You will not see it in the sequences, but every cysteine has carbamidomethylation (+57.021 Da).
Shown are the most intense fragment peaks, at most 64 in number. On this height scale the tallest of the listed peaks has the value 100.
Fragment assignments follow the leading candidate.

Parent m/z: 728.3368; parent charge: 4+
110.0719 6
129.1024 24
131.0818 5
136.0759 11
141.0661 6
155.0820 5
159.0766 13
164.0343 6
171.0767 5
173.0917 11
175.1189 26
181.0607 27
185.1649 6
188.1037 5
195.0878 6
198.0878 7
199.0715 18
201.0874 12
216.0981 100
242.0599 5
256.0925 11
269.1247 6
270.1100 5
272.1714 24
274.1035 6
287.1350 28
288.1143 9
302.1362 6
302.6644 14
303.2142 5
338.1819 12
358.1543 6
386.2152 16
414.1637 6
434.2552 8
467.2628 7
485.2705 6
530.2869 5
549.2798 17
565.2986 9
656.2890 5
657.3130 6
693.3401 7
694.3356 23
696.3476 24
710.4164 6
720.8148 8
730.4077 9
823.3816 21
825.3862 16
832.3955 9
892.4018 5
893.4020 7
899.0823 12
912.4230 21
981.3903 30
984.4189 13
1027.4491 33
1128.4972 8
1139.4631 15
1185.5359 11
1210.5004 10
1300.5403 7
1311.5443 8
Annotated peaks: y1 at 175.1189, y2 at 303.2142, y3 at 434.2552, y7 at 981.3903, y9 at 1139.4631, y10 at 1210.5004, y11 at 1311.5443, y22(3+) at 832.3955, y24(3+) at 899.0823, b2 at 216.0981, b3 at 287.1350, b2-18 at 198.0878, b2-17 at 199.0715, b3-18 at 269.1247, b3-17 at 270.1100, a2 at 188.1037, int. AET at 302.1362, int. GHY at 358.1543, imm. H at 110.0719, imm. Y at 136.0759
Match: SQAETGEIKGHYLNATAGTCE[-18.0106]EM[+15.9949]MKR
Estimated confidence: very weak, 15%
Could also be: SQAETGEIKGHYLNATAGTCEE[-18.0106]M[+15.9949]MKR [very weak, 15%]
These differ only in where the modification sits.

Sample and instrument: The biological material was derived from Brachypodium distachyon. The protein sample was treated with trypsin for digestion. Instrument used: Q Exactive HF. Fragmentation used: HCD.